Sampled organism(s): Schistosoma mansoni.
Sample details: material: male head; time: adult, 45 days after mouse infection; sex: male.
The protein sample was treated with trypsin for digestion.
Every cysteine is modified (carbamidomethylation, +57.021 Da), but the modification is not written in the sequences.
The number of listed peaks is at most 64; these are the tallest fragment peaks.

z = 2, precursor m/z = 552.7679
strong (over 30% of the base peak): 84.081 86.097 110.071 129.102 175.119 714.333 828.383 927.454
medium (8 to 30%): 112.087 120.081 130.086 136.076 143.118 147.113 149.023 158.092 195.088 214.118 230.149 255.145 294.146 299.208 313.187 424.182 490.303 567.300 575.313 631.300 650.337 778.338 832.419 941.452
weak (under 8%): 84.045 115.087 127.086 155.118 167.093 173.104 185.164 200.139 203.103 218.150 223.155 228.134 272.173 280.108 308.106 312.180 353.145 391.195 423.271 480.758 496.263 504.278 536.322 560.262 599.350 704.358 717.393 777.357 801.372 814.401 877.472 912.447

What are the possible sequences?
VGGIM(+15.99)ATM(+15.99)HR, 99%

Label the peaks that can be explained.
y1 (175.119), y2 (312.180), y4 (560.262), y5 (631.300), y6 (778.338), b3 (214.118), y1-NH3 (158.092), y4-CH4SO (496.263), y5-CH4SO (567.300), y6-CH4SO (714.333), a2 (129.102), internal GGI (228.134), immonium L/I (86.097), immonium H (110.071), immonium R-NH3 (112.087)

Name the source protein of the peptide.
PwLAP aminopeptidase (M17 family) (A0A5K4F847), residues 328 to 337; it is shared, with other genes numbering 2.

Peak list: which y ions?
y1, y2, y4, y5 and y6.

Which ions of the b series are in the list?
b3.

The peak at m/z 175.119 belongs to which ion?
m/z 175.119 is assigned as y1, that is, the last residue (R), charge 1+.